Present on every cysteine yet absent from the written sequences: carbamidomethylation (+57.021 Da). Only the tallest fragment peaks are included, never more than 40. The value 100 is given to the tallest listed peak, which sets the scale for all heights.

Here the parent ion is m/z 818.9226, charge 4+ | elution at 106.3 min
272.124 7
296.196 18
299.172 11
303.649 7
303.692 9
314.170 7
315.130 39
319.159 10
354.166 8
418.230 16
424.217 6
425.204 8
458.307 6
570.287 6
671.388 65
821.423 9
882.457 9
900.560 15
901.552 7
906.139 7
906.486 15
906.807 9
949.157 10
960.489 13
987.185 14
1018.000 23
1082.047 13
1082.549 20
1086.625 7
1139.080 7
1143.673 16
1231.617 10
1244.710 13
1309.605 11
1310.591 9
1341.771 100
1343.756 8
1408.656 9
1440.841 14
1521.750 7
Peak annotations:
- 272.124: internal-EAA
- 299.172: internal-AIN
- 314.170: internal-LEA
- 315.130: b3
- 319.159: y3
- 418.230: y4
- 882.457: y24^3+
- 906.139: y25^3+
- 949.157: y26^3+
- 960.489: y17^2+
- 1018.000: y18^2+
- 1082.047: y19^2+
- 1082.549: y19^2+ 13C
- 1309.605: y11
- 1408.656: y12
- 1521.750: y13
Ranking:
1. GEQLEAAINALKN[+0.9840]GEVLLVENTRFEDVDGK: 0.90
PTMs: deamidation on N13
Formula: C141H230N38O51
Precursor error: +1.2 ppm
Share of listed intensity explained: 35%
Taxon: Streptococcus mutans
Measured neutral mass: 3271.661 Da

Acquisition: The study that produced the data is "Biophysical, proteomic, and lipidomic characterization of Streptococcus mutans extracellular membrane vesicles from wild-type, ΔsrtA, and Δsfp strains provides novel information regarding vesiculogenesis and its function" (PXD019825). The sample is from Streptococcus mutans serotype C. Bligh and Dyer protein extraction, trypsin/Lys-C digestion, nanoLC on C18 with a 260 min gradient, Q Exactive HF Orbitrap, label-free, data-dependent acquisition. The sample: material: cytoplasmic membrane; medium: Terleckyj defined medium; genotype: wild type. Protein digestion was performed with trypsin. MS/MS acquired on Q Exactive HF.